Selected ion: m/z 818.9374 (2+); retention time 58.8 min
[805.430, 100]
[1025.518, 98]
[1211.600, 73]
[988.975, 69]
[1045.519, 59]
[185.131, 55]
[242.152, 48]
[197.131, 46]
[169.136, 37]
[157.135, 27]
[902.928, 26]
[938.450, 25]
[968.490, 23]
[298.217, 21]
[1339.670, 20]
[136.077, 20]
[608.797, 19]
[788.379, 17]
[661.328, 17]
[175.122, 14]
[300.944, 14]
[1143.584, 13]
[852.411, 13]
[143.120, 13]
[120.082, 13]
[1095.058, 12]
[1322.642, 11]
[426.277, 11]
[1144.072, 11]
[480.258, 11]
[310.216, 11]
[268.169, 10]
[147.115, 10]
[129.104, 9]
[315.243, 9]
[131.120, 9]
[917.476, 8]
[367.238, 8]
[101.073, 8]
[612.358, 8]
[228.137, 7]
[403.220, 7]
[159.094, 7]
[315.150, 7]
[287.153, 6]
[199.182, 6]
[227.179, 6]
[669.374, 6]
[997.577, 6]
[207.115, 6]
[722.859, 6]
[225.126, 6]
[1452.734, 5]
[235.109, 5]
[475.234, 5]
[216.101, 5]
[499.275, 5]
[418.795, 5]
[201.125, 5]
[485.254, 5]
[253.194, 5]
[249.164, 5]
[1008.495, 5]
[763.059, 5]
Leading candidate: AIIQWGYPVESAFR (secure, 99%)
Modifications: none
Explained intensity: 62%
Backbone bonds with an ion: 8 of 13
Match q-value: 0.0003
Precursor neutral mass: 1635.860 Da
Ion assignments: {"805.430": "y7", "1025.518": "y9", "1211.600": "y10", "185.131": "b2", "242.152": "int IQ", "197.131": "int PV", "169.136": "int PV-CO", "157.135": "a2", "968.490": "y8", "298.217": "b3", "1339.670": "y11", "136.077": "immonium Y", "661.328": "y11-H2O(2+)", "175.122": "y1", "120.082": "immonium F", "1322.642": "y11-NH3", "426.277": "b4", "480.258": "y4", "101.073": "immonium Q", "612.358": "b5", "403.220": "y7(2+)", "159.094": "immonium W", "315.150": "int QW", "287.153": "int QW-CO", "199.182": "int II-CO", "227.179": "int II", "669.374": "b6", "1452.734": "y12", "485.254": "int IQWG", "1008.495": "y9-NH3"}

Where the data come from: Recorded for this sample: material: bacterial cells; medium: meat simulation medium; time: exponential growth phase. Digested with trypsin. MS/MS on Q Exactive HF-X, fragmentation by HCD.